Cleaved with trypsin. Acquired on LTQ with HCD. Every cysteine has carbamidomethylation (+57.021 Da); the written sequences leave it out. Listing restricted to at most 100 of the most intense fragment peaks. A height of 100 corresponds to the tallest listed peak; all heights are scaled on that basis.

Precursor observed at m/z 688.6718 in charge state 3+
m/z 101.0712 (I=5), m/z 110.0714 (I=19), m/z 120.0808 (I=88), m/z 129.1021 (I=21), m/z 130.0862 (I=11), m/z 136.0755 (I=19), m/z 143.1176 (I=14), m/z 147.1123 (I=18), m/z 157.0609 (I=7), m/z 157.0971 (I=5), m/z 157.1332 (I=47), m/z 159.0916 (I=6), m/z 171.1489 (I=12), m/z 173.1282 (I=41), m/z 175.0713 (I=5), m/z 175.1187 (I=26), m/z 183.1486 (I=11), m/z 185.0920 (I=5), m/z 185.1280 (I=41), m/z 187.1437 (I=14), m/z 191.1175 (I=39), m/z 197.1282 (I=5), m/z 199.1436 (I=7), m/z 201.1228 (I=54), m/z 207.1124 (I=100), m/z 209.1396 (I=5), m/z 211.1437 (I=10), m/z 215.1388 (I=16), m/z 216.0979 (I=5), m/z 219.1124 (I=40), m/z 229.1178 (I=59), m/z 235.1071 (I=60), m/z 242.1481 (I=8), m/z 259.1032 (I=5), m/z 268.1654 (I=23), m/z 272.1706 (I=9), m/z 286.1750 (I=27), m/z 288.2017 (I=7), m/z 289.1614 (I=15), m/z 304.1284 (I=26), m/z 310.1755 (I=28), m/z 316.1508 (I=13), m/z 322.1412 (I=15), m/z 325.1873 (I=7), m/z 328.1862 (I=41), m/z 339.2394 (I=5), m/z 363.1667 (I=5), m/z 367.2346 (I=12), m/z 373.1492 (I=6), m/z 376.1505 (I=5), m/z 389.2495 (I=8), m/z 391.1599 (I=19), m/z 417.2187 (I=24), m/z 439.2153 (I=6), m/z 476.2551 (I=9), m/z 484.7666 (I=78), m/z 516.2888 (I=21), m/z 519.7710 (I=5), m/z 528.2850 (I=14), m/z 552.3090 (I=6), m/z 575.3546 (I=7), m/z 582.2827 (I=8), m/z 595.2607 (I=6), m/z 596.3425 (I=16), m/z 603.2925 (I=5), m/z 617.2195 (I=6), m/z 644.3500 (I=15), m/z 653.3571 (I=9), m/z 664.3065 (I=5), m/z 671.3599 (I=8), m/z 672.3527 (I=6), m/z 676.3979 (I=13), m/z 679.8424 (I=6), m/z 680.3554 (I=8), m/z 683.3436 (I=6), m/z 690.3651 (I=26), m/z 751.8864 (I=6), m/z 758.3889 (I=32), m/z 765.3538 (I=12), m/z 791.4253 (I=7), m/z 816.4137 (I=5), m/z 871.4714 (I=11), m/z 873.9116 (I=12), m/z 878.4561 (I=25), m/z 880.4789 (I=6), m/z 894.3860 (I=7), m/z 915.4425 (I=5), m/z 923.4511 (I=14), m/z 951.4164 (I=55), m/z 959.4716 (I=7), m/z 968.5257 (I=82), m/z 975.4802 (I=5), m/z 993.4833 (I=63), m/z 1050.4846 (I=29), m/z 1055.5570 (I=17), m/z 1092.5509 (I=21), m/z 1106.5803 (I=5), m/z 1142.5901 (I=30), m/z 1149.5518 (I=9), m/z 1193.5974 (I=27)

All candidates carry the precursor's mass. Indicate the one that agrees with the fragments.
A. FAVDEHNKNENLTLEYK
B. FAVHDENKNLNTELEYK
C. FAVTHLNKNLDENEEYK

Select A (FAVDEHNKNENLTLEYK). Matches (b and y ions) = 13 for A, 9 for B and 7 for C.

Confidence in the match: 99%
Marked peaks: F immonium (120.08) | b2 (219.11) | a2 (191.12) | y2 (310.18) | y1-18 (129.10) | Y immonium (136.08) | H immonium (110.07) | y1 (147.11) | y15^2+ (923.45) | y14^2+ (873.91) | y1-17 (130.09) | y5 (653.36) | b16^2+ (959.47) | y3 (439.22) | y11^2+ (683.34) | y12^2+ (751.89) | y7 (880.48) | y4 (552.31) | y13^2+ (816.41)
Looks chimeric with: SFSSPLNQVQNR/2 at m/z 688.85, with y1 (175.12) | b2 (235.11) | y2 (289.16) | b3 (322.14) | y3 (417.22) | y4 (516.29) | y5 (644.35) | y6 (758.39) | y7 (871.47) | y8 (968.53) | y9 (1055.56) | y10 (1142.59)